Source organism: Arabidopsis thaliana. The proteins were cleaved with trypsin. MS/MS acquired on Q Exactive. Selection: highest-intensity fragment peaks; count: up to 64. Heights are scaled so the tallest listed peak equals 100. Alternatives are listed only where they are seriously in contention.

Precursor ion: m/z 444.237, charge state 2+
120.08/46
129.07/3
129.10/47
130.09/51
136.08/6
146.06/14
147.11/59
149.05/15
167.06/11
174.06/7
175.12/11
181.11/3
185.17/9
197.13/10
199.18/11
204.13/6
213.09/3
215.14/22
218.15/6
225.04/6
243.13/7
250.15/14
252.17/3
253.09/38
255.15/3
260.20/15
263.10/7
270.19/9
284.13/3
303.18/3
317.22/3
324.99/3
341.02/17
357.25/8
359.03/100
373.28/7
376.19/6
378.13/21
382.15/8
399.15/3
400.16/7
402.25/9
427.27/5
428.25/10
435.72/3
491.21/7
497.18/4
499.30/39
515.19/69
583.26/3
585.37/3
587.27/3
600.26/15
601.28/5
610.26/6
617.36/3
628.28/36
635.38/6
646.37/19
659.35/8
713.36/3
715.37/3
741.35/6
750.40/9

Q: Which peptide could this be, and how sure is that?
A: HDFDLLK, near certain

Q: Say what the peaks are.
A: 147.11 is y1, 260.20 is y2, 373.28 is y3, 635.38 is y5, 750.40 is y6, 253.09 is b2, 400.16 is b3, 515.19 is b4, 628.28 is b5, 741.35 is b6, 129.10 is y1-18, 130.09 is y1-17, 617.36 is y5-18, 382.15 is b3-18, 497.18 is b4-18, 610.26 is b5-18, 713.36 is a6, 435.72 is prec-17^2+, 263.10 is internal DF, 376.19 is internal FDL, 378.13 is internal DFD, 491.21 is internal DFDL, 120.08 is immonium F

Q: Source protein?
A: Probable galactinol--sucrose galactosyltransferase 5 (RFS5, Q9FND9), residues 550 to 556; it is shared, with other genes numbering 3.